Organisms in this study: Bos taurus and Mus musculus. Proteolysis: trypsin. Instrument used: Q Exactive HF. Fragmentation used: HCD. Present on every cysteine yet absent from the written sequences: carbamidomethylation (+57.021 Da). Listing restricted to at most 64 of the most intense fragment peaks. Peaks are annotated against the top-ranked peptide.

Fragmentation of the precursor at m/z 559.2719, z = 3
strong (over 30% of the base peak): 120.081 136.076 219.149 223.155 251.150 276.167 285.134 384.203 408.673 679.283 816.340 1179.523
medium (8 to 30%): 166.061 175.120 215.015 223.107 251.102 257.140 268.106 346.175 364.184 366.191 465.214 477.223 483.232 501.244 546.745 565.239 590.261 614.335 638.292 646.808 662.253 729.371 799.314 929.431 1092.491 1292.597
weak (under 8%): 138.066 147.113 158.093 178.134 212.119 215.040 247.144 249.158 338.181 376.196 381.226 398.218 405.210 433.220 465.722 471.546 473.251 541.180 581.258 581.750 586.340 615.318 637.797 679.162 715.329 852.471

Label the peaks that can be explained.
immonium F at 120.081 | immonium Y at 136.076 | y(1)-NH3 at 158.093 | y(1) at 175.120 | a(2) at 219.149 | int(SY-CO) at 223.107 | int(HL-CO) at 223.155 | b(2) at 247.144 | int(SY) at 251.102 | int(HL) at 251.150 | int(FH-CO) at 257.140 | y(2) at 276.167 | int(FH) at 285.134 | int(HLS) at 338.181 | int(LSY-H2O) at 346.175 | int(LSY) at 364.184 | b(3)-H2O at 366.191 | b(3) at 384.203 | int(FHL) at 398.218 | y(3) at 405.210 | y(6)^2 at 408.673 | y(7)^2 at 465.214 | y(11)^3 at 477.223 | int(HLSY) at 501.244 | int(HNCE) at 541.180 | y(8)^2 at 546.745 | y(4) at 565.239 | y(9)-H2O^2 at 581.258 | y(9)-NH3^2 at 581.750 | y(9)^2 at 590.261 | y(10)-H2O^2 at 637.797 | y(10)-NH3^2 at 638.292 | y(10)^2 at 646.808 | y(5)-NH3 at 662.253 | y(5) at 679.283 | y(11)^2 at 715.329 | b(6)-H2O at 729.371 | y(6)-NH3 at 799.314 | y(6) at 816.340 | y(7) at 929.431 | y(8) at 1092.491 | y(9) at 1179.523 | y(10) at 1292.597

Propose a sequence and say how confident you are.
VFHLSYLHNCETR 0.99